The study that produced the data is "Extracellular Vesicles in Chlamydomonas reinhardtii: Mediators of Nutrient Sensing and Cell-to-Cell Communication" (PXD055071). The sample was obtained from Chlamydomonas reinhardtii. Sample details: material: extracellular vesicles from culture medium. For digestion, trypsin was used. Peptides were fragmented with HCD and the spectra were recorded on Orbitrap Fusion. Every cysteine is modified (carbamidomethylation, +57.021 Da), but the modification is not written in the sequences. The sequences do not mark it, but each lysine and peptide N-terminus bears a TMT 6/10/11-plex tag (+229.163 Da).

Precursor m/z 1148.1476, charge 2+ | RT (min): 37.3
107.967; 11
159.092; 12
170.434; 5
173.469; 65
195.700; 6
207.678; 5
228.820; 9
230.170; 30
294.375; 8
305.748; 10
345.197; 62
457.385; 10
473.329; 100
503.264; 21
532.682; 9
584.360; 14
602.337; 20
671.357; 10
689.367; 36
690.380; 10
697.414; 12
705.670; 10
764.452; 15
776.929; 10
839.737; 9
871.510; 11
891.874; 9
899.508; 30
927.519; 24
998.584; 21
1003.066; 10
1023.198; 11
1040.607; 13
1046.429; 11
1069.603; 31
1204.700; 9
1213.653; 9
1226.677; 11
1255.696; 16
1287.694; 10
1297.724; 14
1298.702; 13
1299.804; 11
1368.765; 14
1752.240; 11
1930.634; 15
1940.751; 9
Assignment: N[Deamidated]SAVSPLVAWIYYQPK
Conf.: 0.99
Modified residues: deamidation on N1
Calculated monoisotopic mass: 2294.2717 Da
Precursor mass error: +3.9 ppm
Intensity explained: 63%
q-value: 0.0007
Observed mass: 2294.281 Da
Fragment ions:
107.967; 11 = ?
159.092; 12 = imm(W)
170.434; 5 = ?
173.469; 65 = ?
195.700; 6 = ?
207.678; 5 = ?
228.820; 9 = ?
230.170; 30 = whole tag
294.375; 8 = ?
305.748; 10 = ?
345.197; 62 = b(1)
457.385; 10 = ?
473.329; 100 = y(2)
503.264; 21 = b(3)
532.682; 9 = ?
584.360; 14 = y(3)-NH3
602.337; 20 = b(4)
671.357; 10 = b(5)-H2O
689.367; 36 = b(5)
690.380; 10 = y(9)-NH3²⁺
697.414; 12 = ?
705.670; 10 = ?
764.452; 15 = y(4)
776.929; 10 = ?
839.737; 9 = ?
871.510; 11 = a(7)
891.874; 9 = ?
899.508; 30 = b(7)
927.519; 24 = y(5)
998.584; 21 = b(8)
1003.066; 10 = ?
1023.198; 11 = ?
1040.607; 13 = y(6)
1046.429; 11 = ?
1069.603; 31 = b(9)
1204.700; 9 = ?
1213.653; 9 = ?
1226.677; 11 = y(7)
1255.696; 16 = b(10)
1287.694; 10 = ?
1297.724; 14 = y(8)
1298.702; 13 = ?
1299.804; 11 = ?
1368.765; 14 = b(11)
1752.240; 11 = ?
1930.634; 15 = ?
1940.751; 9 = ?